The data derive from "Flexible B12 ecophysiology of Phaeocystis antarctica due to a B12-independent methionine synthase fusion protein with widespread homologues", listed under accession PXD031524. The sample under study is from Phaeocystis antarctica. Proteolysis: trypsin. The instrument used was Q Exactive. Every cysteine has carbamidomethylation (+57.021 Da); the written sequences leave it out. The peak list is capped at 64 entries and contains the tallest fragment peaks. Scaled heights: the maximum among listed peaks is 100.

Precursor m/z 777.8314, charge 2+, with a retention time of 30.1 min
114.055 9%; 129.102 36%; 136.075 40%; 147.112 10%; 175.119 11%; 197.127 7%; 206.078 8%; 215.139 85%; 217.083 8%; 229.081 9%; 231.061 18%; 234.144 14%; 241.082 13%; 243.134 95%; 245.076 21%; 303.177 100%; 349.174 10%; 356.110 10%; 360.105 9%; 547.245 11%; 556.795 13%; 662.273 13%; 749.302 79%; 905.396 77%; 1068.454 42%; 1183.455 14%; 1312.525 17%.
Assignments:
175.119	y_1 +R
303.177	y_2 +Q
547.245	y_4 +ED
662.273	y_5 +D
749.302	y_6 +S
905.396	y_8 +GV
1068.454	y_9 +Y
1312.525	y_11 +ED
243.134	b_2 +LE
215.139	a_2
217.083	int. ED-CO
245.076	int. ED
360.105	int. DED
136.075	immonium Y
Match: LEEDYGVSDEDQR - 99%
Molecular formula: C63H95N17O29 | Error: +0.1 ppm | Share of listed intensity explained: 78% | Bonds covered: 8 of 12 | Protein match: SAM domain-containing protein (PANT1444_LOCUS14193, A0A7S0EXF6) | Protein positions: 106-118 | Species: Phaeocystis antarctica | Neutral mass: 1553.648 Da | Residues the ladder does not order: L1-E2, E3-D4, G6-V7, E10-D11